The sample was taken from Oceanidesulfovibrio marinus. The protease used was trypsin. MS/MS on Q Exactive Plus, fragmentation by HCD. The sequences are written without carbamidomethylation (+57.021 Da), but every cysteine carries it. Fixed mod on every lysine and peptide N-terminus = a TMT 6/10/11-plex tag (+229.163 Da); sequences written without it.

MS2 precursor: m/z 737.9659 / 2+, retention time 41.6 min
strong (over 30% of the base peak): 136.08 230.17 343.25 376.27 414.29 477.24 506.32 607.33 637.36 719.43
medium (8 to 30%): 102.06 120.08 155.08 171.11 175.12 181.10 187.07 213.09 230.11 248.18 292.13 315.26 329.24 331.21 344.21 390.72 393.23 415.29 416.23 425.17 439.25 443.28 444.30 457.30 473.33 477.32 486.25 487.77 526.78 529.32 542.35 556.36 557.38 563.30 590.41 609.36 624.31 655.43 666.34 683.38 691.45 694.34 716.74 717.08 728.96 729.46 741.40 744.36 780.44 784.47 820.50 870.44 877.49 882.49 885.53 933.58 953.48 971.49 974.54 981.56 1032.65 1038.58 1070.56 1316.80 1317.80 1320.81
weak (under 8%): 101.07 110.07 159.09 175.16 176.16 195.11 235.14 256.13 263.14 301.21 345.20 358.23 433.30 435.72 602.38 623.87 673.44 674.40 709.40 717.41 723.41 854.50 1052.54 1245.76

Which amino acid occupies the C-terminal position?
K, that is, lysine.

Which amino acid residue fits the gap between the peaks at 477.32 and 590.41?
The spacing of 113.09 matches leucine or isoleucine (L/I), whose residue mass is 113.08.

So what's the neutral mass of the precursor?
1473.917 Da; that is (m/z − 1.00728) times 2.

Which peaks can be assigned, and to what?
230.17 whole tag; 376.27 y1; 542.35 b3; 443.28 b2; 344.21 b1; 477.32 y2; 933.58 y6; 1032.65 y7; 691.45 y4; 729.46 p-NH3^2+; 655.43 b4; 820.50 y5; 415.29 a2; 784.47 b5; 102.06 E immonium; 728.96 p-H2O^2+; 590.41 y3; 885.53 b6

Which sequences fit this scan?
NVVLETITK - 99%

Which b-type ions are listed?
b1, b2, b3, b4, b5 and b6.

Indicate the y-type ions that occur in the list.
y1, y2, y3, y4, y5, y6 and y7.

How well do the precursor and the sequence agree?
From the calculated m/z, 737.9659, an error of 0.0 ppm follows.

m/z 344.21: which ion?
mz=344.21; ion=b1; description=the first residue (N), charge 1+